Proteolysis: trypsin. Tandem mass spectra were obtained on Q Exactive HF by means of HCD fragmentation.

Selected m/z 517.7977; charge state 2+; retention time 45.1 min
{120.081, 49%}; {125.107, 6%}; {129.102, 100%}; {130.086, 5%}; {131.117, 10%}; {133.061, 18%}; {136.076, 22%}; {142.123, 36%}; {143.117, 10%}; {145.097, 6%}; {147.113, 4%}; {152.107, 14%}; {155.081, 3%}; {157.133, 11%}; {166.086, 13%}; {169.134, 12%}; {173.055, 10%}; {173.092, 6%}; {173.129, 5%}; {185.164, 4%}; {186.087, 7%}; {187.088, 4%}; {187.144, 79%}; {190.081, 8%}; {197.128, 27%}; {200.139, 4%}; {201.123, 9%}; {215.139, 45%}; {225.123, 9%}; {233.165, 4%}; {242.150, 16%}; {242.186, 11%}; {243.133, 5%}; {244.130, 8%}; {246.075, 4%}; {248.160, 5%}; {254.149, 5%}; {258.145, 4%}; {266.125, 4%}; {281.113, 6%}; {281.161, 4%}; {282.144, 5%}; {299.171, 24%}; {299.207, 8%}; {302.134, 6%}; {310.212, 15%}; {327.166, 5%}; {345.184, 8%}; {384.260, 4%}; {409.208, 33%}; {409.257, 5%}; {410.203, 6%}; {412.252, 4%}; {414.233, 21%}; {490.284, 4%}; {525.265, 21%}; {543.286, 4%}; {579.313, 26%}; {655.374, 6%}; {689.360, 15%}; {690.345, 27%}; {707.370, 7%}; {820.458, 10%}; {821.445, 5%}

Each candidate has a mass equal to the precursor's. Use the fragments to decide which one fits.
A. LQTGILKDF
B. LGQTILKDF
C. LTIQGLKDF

Chosen: C (LTIQGLKDF).

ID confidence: 99%
Marked peaks: Imm-F at 120.081 | y1 at 166.086 | int(QG) at 186.087 | a2 at 187.144 | b2-H2O at 197.128 | b2 at 215.139 | int(IQ) at 242.150 | int(LK) at 242.186 | int(KD) at 244.130 | y2 at 281.113 | int(IQG) at 299.171 | int(GLK) at 299.207 | b3-H2O at 310.212 | y6-H2O^2 at 345.184 | y3 at 409.208 | int(IQGL) at 412.252 | int(GLKD) at 414.233 | y5 at 579.313 | y6-H2O at 689.360 | y6-NH3 at 690.345 | y6 at 707.370 | y7 at 820.458